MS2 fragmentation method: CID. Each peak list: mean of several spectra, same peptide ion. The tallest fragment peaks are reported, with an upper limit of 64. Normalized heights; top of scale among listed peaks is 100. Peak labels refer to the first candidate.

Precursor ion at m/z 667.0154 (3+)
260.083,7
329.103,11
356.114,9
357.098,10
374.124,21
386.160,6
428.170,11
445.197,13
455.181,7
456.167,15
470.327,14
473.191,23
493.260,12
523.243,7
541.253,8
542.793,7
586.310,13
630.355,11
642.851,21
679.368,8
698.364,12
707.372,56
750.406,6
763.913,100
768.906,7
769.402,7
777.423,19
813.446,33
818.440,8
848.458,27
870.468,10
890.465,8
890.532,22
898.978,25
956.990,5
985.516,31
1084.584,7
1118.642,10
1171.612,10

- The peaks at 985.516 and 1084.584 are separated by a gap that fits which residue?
  The spacing of 99.068 matches valine (V), whose residue mass is 99.068.

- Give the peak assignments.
  470.327 is y4, 630.355 is y5 +C[Carbamidomethyl], 777.423 is y6 +F, 848.458 is y7 +A, 985.516 is y8 +H, 493.260 is y8(2+), 1084.584 is y9 +V, 542.793 is y9(2+), 1171.612 is y10 +S, 586.310 is y10(2+), 642.851 is y11(2+) +L, 707.372 is y12(2+) +E, 763.913 is y13(2+) +I, 813.446 is y14(2+) +V, 870.468 is y15(2+) +N, 898.978 is y16(2+) +G, 260.083 is b3 +SDG, 374.124 is b4 +N, 473.191 is b5 +V, 698.364 is y12-H2O(2+), 890.465 is y16-NH3(2+), 356.114 is b4-H2O, 357.098 is b4-NH3, 455.181 is b5-H2O, 456.167 is b5-NH3, 445.197 is a5, 386.160 is DGNV internal

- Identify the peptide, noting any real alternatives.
  SDGNVIELSVHAFC[Carbamidomethyl]PLLK
Probability: 99%
Other contenders: -

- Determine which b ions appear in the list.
  b3, b4 and b5.

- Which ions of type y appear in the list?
  y4, y5, y6, y7, y8, y9, y10, y11, y12, y13, y14, y15 and y16.